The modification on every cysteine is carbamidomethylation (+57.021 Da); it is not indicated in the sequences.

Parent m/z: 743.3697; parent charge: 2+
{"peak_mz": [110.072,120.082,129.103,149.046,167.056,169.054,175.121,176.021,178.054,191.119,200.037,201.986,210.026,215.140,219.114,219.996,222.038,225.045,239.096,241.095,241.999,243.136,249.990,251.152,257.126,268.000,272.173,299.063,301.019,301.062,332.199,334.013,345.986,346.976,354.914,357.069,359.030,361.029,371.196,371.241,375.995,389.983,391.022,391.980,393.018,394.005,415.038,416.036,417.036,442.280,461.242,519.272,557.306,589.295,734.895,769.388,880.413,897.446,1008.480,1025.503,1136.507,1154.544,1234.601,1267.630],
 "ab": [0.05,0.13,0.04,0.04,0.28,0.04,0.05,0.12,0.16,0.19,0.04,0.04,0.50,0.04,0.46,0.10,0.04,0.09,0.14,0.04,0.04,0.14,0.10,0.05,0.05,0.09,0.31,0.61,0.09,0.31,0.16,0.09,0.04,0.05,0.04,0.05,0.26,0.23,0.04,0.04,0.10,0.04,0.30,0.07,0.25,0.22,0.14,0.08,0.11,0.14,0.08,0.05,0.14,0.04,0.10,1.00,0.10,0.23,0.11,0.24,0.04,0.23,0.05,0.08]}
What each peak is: 175.121 = y1; 272.173 = y2; 371.241 = y3; 442.280 = y4; 557.306 = y5; 769.388 = y7; 897.446 = y8; 1025.503 = y9; 1154.544 = y10; 1267.630 = y11; 219.114 = b2; 332.199 = b3; 461.242 = b4; 589.295 = b5; 880.413 = y8-NH3; 1008.480 = y9-NH3; 191.119 = a2; 215.140 = int(LE-CO); 243.136 = int(LE); 257.126 = int(QQ); 371.196 = int(LEQ); 120.082 = immonium F
Call: AFLEQQPDDAVPR
Confidence: 99%
Other candidates: n/a
Modifications: none; Cleavages seen: 10 of 12; Measured neutral mass: 1484.725 Da; Order taken from the database: A1-F2, P7-D8

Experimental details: Proteins were digested with trypsin. Recorded on Q Exactive.